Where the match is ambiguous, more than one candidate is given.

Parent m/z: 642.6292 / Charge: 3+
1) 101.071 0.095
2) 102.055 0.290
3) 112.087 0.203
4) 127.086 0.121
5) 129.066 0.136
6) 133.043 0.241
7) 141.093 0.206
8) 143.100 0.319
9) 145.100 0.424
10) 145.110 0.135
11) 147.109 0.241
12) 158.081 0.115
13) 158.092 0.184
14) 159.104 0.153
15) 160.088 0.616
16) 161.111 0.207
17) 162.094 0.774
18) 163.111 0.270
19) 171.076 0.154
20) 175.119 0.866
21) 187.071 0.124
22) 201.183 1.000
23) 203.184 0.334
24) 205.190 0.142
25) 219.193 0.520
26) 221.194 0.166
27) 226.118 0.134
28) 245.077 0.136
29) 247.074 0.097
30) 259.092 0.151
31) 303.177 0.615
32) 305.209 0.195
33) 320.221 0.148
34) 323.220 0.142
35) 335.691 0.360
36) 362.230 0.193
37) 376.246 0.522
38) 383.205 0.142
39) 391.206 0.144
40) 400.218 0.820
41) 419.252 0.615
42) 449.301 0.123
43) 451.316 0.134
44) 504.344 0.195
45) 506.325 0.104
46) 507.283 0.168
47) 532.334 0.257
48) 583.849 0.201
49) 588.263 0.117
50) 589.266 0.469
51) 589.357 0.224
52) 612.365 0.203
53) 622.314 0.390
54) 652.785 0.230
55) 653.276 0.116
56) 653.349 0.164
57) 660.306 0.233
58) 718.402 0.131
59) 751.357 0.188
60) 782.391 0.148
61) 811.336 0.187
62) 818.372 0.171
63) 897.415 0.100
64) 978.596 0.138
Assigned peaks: 101.071 immonium Q | 102.055 immonium E | 112.087 immonium R-NH3 | 133.043 immonium C(cam) | 158.092 y1-NH3 | 175.119 y1 | 303.177 y2 | 335.691 y6++ | 376.246 b1 | 383.205 y3-NH3 | 391.206 y7-H2O++ | 400.218 y7++ | 507.283 b2 | 588.263 y10++ | 622.314 b3 | 652.785 y11++ | 653.349 y6-NH3 | 751.357 b4 | 782.391 y7-NH3 | 897.415 y8-NH3
Assignment: [+304.2054]-AMDEC[+57.0215]TDEGGRPQR
Probability: 99%
PTMs: an iTRAQ 8-plex tag on the N-terminus and carbamidomethylation on C5; Chemical formula: C68[13C]7H124N25[15N]O29S2; Precursor mass error: -0.9 ppm; Intensity explained: 36%; Bonds covered: 8 of 13; Organism: Homo sapiens; Termini: one end was not made by the enzyme; Stretches of unproven order: C5-D7, G9-P12

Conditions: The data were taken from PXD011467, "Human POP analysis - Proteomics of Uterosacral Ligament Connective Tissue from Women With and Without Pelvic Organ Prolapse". The biological source of the sample is Homo sapiens. Sample conditions: material: uterosacral ligament connective tissue. Digestion protease: trypsin. Instrument of acquisition: Q Exactive.